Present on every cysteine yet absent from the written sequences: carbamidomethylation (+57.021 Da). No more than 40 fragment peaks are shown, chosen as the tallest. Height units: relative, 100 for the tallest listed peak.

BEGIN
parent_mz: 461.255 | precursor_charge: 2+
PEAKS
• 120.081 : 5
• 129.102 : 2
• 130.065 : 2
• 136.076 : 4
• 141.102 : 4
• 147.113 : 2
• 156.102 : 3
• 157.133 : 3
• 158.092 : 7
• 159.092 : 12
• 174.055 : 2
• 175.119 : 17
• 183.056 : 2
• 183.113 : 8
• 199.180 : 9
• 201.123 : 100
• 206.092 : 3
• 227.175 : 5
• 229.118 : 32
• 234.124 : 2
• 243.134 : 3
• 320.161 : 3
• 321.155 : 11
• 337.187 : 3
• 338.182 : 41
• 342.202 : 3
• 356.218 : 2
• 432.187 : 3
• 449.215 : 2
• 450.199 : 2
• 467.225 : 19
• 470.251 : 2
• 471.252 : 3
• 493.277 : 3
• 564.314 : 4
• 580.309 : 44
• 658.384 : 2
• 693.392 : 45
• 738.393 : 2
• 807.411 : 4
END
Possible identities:
1. DLLLEYR - 99%
PTMs: none
Intensity explained: 81%
Bonds covered: 5 of 6
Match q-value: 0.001
Neutral mass: 920.495 Da
Residues whose order the peaks leave open: D1-L2
Explained peaks: 201.12 = a(2), 693.39 = y(5), 580.31 = y(4), 338.18 = y(2), 229.12 = b(2), 467.23 = y(3), 175.12 = y(1), 321.16 = y(2)-NH3, 199.18 = internal LL-CO, 158.09 = y(1)-NH3, 227.18 = internal LL, 136.08 = Imm-Y, 342.20 = b(3), 243.13 = internal LE, 450.20 = y(3)-NH3, 449.22 = y(3)-H2O, 356.22 = internal LLE

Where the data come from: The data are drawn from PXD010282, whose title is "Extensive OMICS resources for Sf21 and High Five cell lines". Species in the dataset: Spodoptera frugiperda and Trichoplusia ni. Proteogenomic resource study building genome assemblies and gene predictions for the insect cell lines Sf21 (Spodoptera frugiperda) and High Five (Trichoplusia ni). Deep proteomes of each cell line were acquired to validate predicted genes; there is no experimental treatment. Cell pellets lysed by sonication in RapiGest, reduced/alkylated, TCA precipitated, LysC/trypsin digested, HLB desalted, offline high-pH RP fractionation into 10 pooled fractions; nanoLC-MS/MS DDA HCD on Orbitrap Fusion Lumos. Recorded for this sample: strain: Sf21; material: cells; extract: tryptic peptides, high pH reversed-phase prefractionated; method: MaxQuant Andromeda peak list, HCD FTMS. The sample was digested using trypsin. Peaks come from MaxQuant's processed lists, in which most multiply charged fragments are given as 1+.